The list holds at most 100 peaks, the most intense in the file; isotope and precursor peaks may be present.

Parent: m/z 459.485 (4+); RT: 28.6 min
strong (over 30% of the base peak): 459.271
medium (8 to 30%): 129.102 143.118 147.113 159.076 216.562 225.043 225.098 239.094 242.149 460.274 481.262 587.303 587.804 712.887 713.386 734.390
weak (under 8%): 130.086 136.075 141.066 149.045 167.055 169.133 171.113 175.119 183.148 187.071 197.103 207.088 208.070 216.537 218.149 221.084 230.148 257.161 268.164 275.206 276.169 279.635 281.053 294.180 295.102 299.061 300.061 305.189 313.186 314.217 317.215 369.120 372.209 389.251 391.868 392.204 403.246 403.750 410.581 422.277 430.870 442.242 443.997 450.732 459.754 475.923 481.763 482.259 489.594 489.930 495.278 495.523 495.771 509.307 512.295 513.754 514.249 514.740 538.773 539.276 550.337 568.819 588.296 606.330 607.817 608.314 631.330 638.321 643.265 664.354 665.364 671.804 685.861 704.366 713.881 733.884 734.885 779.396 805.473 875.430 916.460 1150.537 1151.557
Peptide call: DASHPLGLQHNDGAFKK - high
Bond coverage: 11 of 16 | Precursor neutral mass: 1833.911 Da | Stretches of unproven order: D1-A2, S3-H4, G7-Q9, N11-D12
Identified fragments: y1-18 (129.10), y1-17 (130.09), y1 (147.11), a2 (159.08), b2 (187.07), y2 (275.21), y3 (422.28), y9-18^2 (513.75), y9-17^2 (514.25), y5 (550.34), y11^2 (607.82), y11^2 isotope (608.31), y12^2 (664.35), b13^2 (671.80), y13-17^2 (704.37), y13^2 (712.89), y13^2 isotope (713.39), y7 (779.40), y8 (916.46)

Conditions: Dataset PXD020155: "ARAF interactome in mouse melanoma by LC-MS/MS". Taxon: Mus musculus. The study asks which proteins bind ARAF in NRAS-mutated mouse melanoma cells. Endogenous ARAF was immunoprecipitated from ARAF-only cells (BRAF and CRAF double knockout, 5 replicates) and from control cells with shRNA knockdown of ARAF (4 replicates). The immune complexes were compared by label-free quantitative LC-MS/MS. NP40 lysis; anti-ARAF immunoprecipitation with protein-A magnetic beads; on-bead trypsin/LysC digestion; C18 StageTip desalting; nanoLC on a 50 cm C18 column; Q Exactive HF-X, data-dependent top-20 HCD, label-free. Sample conditions: strain: NRAS-mutated mouse melanoma cells; material: cultured melanoma cells; medium: HAM F-12 with 10% fetal bovine serum; extract: anti-ARAF immunoprecipitation, on-bead tryptic digest. The peptides come from proteins digested with trypsin. Note that the data were acquired on Q Exactive HF-X with HCD fragmentation.